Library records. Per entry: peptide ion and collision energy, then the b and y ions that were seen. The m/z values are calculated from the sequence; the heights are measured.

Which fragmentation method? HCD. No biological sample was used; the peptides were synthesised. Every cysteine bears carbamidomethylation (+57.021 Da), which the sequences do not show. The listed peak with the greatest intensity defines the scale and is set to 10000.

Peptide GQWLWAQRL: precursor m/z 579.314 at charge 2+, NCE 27
> 186.087, 3601 = b2
> 288.203, 600 = y2
> 372.167, 3601 = b3
> 416.262, 1000 = y3
> 485.251, 1000 = b4
> 486.774, 500 = y7++
> 487.299, 4099 = y4
> 513.767, 100 = b8++
> 671.330, 500 = b5
> 673.378, 10000 = y5
> 742.367, 200 = b6
> 786.462, 5200 = y6
> 972.541, 5298 = y7

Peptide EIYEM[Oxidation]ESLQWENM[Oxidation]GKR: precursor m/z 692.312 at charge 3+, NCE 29
> 175.119, 2300 = y1
> 243.134, 3999 = b2
> 303.214, 200 = y2
> 311.160, 700 = y5++
> 360.235, 1100 = y3
> 375.682, 700 = y6++
> 406.197, 300 = b3
> 468.721, 1700 = y7++
> 507.271, 800 = y4
> 532.751, 1600 = y8++
> 589.293, 1200 = y9++
> 621.314, 2600 = y5
> 632.809, 4099 = y10++
> 697.330, 5801 = y11++
> 750.356, 3701 = y6
> 770.848, 10000 = y12++
> 835.369, 7300 = y13++
> 916.901, 8599 = y14++
> 936.436, 5898 = y7
> 973.443, 200 = y15++
> 1064.494, 2800 = y8
> 1177.578, 1000 = y9
> 1264.610, 1300 = y10
> 1393.653, 400 = y11

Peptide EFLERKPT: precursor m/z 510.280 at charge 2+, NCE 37
> 120.066, 441 = y1
> 217.118, 8237 = y2
> 251.161, 441 = y4++
> 277.118, 2942 = b2
> 315.682, 441 = y5++
> 345.213, 883 = y3
> 372.224, 2059 = y6++
> 390.202, 294 = b3
> 402.224, 294 = b6++
> 445.758, 2354 = y7++
> 450.751, 1765 = b7++
> 501.314, 2206 = y4
> 630.357, 7061 = y5
> 675.346, 883 = b5
> 743.441, 10000 = y6
> 803.441, 2354 = b6
> 890.509, 1030 = y7
> 900.494, 294 = b7

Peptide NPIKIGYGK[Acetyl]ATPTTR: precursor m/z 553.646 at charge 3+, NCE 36
> 175.119, 1300 = y1
> 212.103, 800 = b2
> 237.637, 2100 = y4++
> 276.167, 300 = y2
> 288.161, 400 = y5++
> 325.187, 1400 = b3
> 377.214, 2700 = y3
> 474.267, 10000 = y4
> 566.366, 800 = b5
> 575.315, 4600 = y5
> 623.388, 300 = b6
> 646.352, 7998 = y6
> 667.875, 1200 = y12++
> 724.417, 400 = y13++
> 786.451, 1100 = b7
> 816.457, 400 = y7
> 843.472, 700 = b8
> 873.479, 1100 = y8
> 1036.542, 300 = y9
> 1093.564, 1500 = y10
> 1206.648, 800 = y11

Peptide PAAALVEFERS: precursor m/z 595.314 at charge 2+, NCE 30
> 169.097, 9302 = b2
> 240.134, 10000 = b3
> 262.151, 900 = y2
> 311.171, 9600 = b4
> 391.194, 600 = y3
> 424.255, 4600 = b5
> 523.324, 1200 = b6
> 538.262, 2700 = y4
> 542.793, 600 = b10++
> 652.366, 400 = b7
> 667.305, 6099 = y5
> 766.373, 9502 = y6
> 879.457, 6401 = y7
> 928.477, 100 = b9
> 950.494, 4700 = y8
> 1021.531, 7900 = y9
> 1092.568, 4099 = y10

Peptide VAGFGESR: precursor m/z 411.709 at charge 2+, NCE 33
> 171.113, 2400 = b2
> 175.119, 2700 = y1
> 228.134, 900 = b3
> 262.151, 2500 = y2
> 298.145, 200 = y5++
> 391.194, 400 = y3
> 448.215, 3401 = y4
> 595.283, 1100 = y5
> 652.305, 10000 = y6
> 723.342, 7002 = y7